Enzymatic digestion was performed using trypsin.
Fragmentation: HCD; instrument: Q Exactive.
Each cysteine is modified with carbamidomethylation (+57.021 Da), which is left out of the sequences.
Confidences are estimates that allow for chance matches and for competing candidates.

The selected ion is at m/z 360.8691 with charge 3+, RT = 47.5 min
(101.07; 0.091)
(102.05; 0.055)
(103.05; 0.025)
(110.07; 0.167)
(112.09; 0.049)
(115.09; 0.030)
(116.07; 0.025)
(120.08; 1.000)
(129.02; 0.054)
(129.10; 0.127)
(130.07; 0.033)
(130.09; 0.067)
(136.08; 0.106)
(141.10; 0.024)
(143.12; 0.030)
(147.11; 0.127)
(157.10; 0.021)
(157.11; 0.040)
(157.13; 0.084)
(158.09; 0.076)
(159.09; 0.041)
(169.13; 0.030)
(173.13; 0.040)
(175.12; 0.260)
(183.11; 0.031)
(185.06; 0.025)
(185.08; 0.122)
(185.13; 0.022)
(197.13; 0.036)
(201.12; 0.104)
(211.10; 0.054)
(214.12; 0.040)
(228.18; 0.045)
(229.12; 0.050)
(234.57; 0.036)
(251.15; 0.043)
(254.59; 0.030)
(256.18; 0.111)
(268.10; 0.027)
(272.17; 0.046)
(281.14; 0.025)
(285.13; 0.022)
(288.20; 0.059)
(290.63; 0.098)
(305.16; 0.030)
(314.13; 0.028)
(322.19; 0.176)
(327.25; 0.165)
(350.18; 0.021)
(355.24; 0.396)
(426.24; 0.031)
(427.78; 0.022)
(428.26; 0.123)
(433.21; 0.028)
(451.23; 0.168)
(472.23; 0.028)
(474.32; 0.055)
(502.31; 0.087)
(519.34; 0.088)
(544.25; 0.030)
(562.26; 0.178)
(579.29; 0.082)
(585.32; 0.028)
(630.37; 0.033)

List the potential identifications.
RVVFQEFR, near certain, 99%

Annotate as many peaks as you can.
* 101.07 = immonium Q
* 102.05 = immonium E
* 112.09 = immonium R-NH3
* 120.08 = b2-NH3++
* 157.11 = y1-H2O+
* 158.09 = y1-NH3+
* 175.12 = y1+
* 228.18 = a2+
* 256.18 = b2+
* 281.14 = y4-H2O++
* 305.16 = y2-NH3+
* 322.19 = y2+
* 327.25 = a3+
* 355.24 = b3+
* 433.21 = y3-H2O+
* 451.23 = y3+
* 474.32 = a4+
* 502.31 = b4+
* 562.26 = y4-NH3+
* 579.29 = y4+
* 630.37 = b5+

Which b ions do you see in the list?
b2, b3, b4 and b5.